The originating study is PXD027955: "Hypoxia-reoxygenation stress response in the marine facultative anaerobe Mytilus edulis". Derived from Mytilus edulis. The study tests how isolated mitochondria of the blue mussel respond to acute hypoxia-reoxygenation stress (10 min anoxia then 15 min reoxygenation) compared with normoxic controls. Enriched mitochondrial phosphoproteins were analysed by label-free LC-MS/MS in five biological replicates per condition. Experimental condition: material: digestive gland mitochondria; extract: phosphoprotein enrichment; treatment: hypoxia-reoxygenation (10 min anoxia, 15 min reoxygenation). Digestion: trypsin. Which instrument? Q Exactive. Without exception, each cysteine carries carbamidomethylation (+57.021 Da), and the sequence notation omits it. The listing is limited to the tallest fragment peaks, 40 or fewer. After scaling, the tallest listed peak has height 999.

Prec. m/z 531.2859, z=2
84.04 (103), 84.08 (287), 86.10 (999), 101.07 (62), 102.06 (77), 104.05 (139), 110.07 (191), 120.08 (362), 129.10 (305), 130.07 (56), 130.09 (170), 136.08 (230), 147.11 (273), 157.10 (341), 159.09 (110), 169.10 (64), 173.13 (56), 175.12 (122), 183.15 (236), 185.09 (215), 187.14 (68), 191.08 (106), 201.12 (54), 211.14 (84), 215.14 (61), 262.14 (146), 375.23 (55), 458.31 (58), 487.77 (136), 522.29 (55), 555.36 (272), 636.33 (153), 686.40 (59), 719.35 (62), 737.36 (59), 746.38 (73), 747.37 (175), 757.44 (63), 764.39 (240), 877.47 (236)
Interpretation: SPIQNFLDK (99%)
Modified residues: none | Monoisotopic mass: 1060.5553 Da | Precursor error: +1.8 ppm | Matched intensity: 70% | Cleavages seen: 7 of 8 | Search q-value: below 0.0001 | Protein: Methylmalonyl-CoA epimerase, mitochondrial (MEDL_51473, A0A8S3TZP0) | Protein positions: 98-106 | Taxon: Mytilus edulis | Measured neutral mass: 1060.557 Da | Order not shown by the fragments: F6-L7
Marked peaks:
m/z 86.10: immonium L/I
m/z 120.08: immonium F
m/z 157.10: a2+
m/z 129.10: y1-H2O+
m/z 84.08: immonium K-NH3
m/z 147.11: y1+
m/z 764.39: y6+
m/z 183.15: internal PI-CO
m/z 877.47: y7+
m/z 185.09: b2+
m/z 747.37: y6-NH3+
m/z 130.09: y1-NH3+
m/z 636.33: y5+
m/z 262.14: y2+
m/z 487.77: y8++
m/z 84.04: immonium Q-NH3
m/z 211.14: internal PI
m/z 746.38: y6-H2O+
m/z 101.07: immonium Q
m/z 522.29: y4+
Probably mixed in: IGHADVGSVAMPAVLR, 3+, precursor 531.62. Ions: y1+ 175.12, y4+ 458.31, y5+ 555.36, y6+ 686.40, b8+ 737.36, y7+ 757.44